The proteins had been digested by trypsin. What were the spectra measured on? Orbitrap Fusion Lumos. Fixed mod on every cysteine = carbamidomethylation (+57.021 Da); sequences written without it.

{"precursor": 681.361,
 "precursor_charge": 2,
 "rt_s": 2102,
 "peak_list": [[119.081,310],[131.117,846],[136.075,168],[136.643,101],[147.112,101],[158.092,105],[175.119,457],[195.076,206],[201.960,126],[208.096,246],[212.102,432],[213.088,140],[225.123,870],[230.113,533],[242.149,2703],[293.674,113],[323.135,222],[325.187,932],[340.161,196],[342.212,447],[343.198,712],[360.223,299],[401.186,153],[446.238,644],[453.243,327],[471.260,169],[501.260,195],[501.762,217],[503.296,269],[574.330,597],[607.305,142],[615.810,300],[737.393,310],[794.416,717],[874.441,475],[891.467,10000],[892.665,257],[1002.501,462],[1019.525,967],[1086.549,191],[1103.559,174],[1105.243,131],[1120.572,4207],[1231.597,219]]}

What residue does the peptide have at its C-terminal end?
Arginine, written R.

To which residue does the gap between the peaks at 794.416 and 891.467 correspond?
The gap amounts to 97.051; the matching residue is proline (P) at residue mass 97.053.

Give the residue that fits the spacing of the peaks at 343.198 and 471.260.
Between the peaks lies a gap of 128.062, matching glutamine (Q), for which the residue mass is 128.059.

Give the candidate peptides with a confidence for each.
- IQTQPGYANTLR	almost certain

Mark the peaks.
- 891.467: y8
- 1120.572: y10
- 242.149: b2
- 1019.525: y9
- 325.187: b3-H2O
- 225.123: b2-NH3
- 794.416: y7
- 343.198: b3
- 446.238: y8++
- 574.330: y5
- 230.113: internal-QT
- 874.441: y8-NH3
- 1002.501: y9-NH3
- 175.119: y1
- 212.102: internal-QT-H2O
- 453.243: b4-H2O
- 737.393: y6
- 615.810: y11-H2O++
- 503.296: y4
- 1231.597: y11-NH3
- 501.762: y9-H2O++ isotope
- 501.260: y9-H2O++
- 471.260: b4
- 136.075: Y immonium
- 158.092: y1-NH3

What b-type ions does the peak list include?
b2, b3 and b4.